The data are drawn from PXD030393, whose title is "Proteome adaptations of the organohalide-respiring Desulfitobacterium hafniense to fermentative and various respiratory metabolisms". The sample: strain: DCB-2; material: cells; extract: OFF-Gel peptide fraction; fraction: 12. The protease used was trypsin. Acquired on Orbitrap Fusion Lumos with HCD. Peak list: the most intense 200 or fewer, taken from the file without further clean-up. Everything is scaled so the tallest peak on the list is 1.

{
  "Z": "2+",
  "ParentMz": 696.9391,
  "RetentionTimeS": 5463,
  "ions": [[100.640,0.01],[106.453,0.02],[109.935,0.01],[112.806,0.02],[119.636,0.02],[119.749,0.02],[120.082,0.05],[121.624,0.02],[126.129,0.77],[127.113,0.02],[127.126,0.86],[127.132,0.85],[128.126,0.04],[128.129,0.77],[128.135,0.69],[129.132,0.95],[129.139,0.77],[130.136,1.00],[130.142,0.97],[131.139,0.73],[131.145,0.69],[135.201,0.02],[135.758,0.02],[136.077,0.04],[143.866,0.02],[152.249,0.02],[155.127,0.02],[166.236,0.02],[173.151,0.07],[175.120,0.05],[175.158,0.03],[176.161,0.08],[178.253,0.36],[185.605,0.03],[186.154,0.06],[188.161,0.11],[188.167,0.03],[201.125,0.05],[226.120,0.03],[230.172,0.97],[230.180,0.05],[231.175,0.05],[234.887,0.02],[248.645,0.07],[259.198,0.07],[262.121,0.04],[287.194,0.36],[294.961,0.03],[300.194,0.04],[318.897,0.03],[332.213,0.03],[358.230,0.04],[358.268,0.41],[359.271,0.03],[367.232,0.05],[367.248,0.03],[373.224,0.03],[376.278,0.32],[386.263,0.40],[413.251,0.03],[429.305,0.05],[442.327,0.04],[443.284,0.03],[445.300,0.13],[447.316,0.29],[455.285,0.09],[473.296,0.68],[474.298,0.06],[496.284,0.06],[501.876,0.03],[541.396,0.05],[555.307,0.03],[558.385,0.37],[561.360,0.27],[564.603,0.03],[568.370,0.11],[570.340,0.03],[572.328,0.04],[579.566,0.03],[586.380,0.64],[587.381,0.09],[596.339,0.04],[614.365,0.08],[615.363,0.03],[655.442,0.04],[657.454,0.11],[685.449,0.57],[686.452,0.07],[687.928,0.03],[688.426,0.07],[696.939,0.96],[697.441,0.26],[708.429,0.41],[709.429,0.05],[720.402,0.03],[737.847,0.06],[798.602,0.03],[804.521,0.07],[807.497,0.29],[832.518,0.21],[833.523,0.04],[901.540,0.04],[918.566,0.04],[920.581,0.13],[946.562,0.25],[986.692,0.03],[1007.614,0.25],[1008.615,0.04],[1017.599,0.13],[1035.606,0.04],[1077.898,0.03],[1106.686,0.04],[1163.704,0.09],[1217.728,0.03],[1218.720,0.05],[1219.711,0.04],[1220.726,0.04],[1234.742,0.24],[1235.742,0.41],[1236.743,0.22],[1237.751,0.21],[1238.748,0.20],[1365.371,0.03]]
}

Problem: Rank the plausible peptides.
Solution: [+229.1629]-GVSIVFNAK[+229.1629]
Probability correct: 0.99

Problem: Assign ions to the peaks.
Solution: 120.082 imm. F, 126.129 reporter ion, 127.126 reporter ion, 127.132 reporter ion, 128.126 reporter ion, 128.129 reporter ion, 128.135 reporter ion, 129.132 reporter ion, 129.139 reporter ion, 130.136 reporter ion, 130.142 reporter ion, 131.139 reporter ion, 131.145 reporter ion, 201.125 internal-SI, 230.172 whole tag, 231.175 whole tag isotope, 259.198 a1, 262.121 internal-FN, 287.194 b1, 300.194 internal-VSI, 358.268 a2, 359.271 a2 isotope, 376.278 y1, 386.263 b2, 429.305 y2-H2O, 445.300 a3, 447.316 y2, 455.285 b3-H2O, 473.296 b3, 474.298 b3 isotope, 558.385 a4, 561.360 y3, 568.370 b4-H2O, 586.380 b4, 587.381 b4 isotope, 657.454 a5, 685.449 b5, 686.452 b5 isotope, 687.928 parent-H2O²⁺, 688.426 parent-NH3²⁺, 696.939 parent²⁺, 697.441 parent²⁺ isotope, 708.429 y4, 709.429 y4 isotope, 804.521 a6, 807.497 y5, 832.518 b6, 833.523 b6 isotope, 918.566 a7, 920.581 y6, 946.562 b7, 1007.614 y7, 1008.615 y7 isotope, 1017.599 b8, 1106.686 y8

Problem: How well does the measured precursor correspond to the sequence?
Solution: Compared with the calculated m/z (696.9344), the error amounts to +6.8 ppm.

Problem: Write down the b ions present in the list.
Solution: b1, b2, b3, b4, b5, b6, b7 and b8.

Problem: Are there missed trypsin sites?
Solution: Missed cleavages: none.

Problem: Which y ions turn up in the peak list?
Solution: y1, y2, y3, y4, y5, y6, y7 and y8.